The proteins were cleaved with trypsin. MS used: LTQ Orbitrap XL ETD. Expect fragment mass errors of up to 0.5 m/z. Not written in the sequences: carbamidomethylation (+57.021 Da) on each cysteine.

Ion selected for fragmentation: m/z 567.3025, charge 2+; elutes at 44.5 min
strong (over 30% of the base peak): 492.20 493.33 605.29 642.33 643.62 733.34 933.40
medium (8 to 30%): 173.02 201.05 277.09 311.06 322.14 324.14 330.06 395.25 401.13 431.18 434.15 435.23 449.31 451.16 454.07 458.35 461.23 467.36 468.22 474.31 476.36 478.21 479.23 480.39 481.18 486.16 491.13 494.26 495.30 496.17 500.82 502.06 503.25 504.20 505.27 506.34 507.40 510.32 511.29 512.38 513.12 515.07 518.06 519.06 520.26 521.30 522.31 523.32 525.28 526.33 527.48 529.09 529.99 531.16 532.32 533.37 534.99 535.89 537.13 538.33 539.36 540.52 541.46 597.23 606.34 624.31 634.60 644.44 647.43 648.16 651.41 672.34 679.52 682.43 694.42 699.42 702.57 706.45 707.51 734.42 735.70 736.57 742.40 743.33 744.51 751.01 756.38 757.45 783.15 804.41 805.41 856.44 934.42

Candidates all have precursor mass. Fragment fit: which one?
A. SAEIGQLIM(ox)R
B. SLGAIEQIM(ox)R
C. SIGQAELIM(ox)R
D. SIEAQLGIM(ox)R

D, which is SIEAQLGIM(ox)R.

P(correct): 99%
Assignments: 322.14 y2 +M(ox)R | 435.23 y3 +I | 492.20 y4 +G | 605.29 y5 +L | 733.34 y6 +Q | 804.41 y7 +A | 933.40 y8 +E | 201.05 b2 +SI | 330.06 b3 +E | 401.13 b4 +A | 642.33 b6 +QL | 624.31 b6-H2O | 173.02 a2 | 493.33 y4 13C | 606.34 y5 13C | 734.42 y6 13C | 805.41 y7 13C | 934.42 y8 13C